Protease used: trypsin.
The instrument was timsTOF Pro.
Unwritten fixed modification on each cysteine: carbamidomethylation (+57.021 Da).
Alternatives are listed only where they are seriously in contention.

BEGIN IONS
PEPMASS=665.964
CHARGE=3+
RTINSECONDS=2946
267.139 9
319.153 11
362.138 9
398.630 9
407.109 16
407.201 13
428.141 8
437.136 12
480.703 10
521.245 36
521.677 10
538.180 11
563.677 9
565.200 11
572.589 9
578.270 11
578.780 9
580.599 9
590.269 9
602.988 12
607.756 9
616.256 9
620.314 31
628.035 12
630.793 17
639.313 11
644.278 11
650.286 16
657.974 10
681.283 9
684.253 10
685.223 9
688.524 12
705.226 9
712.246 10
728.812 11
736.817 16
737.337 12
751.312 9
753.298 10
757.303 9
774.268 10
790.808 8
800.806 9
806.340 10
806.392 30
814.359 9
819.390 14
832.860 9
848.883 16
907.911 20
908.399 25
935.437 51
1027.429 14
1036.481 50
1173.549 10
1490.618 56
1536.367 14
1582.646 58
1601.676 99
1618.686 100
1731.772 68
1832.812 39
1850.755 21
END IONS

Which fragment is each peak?
480.703 is b8^2 | 521.245 is y4 | 578.270 is y9-18^2 | 620.314 is y5 | 630.793 is y10^2 | 736.817 is y12-18^2 | 806.392 is y6 | 907.911 is y15-18^2 | 908.399 is y15-17^2 | 935.437 is y7 | 1036.481 is y8 | 1173.549 is y9 | 1490.618 is y12 | 1601.676 is y13-17 | 1618.686 is y13 | 1731.772 is y14 | 1832.812 is y15

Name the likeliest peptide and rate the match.
#1 YTIQDDSHTEWVSCVR: near certain

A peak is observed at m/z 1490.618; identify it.
Peak at m/z 1490.618, assigned y12: the last 12 residues (DDSHTEWVSCVR), charge 1+.

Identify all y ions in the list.
y4, y5, y6, y7, y8, y9, y10, y12, y13, y14 and y15.

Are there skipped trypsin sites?
No site was missed.